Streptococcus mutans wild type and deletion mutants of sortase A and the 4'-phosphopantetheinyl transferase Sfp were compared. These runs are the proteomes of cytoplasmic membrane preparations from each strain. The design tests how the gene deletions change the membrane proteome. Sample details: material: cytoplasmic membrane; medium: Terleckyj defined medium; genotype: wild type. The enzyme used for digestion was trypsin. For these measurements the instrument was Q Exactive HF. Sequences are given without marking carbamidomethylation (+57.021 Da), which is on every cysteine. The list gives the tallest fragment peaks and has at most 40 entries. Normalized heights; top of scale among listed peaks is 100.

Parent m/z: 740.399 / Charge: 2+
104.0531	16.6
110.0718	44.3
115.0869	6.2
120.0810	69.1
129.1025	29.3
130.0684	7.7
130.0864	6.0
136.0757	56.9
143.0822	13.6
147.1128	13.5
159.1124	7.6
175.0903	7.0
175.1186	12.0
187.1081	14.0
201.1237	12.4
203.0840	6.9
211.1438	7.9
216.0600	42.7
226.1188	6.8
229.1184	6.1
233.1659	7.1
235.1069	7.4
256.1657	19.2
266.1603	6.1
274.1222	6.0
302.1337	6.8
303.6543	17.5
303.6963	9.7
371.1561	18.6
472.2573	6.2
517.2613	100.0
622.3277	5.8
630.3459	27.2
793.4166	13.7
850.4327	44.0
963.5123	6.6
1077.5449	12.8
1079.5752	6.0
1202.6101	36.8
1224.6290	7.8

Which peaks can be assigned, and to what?
mz,ion
147.1128,y1
517.2613,y5
630.3459,y6
793.4166,y7
1077.5449,y10
1224.6290,y11
143.0822,b2
256.1657,b3
850.4327,b8
963.5123,b9
129.1025,y1-H2O
130.0864,y1-NH3
115.0869,a2
211.1438,internal LP
371.1561,internal PSAD
120.0810,imm F
136.0757,imm Y

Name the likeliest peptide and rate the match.
* AAIFNLGYLPSADK	very strong

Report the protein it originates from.
Class I SAM-dependent methyltransferase (IGS65_000290, A0AAX1K2E4), residues 89 to 102.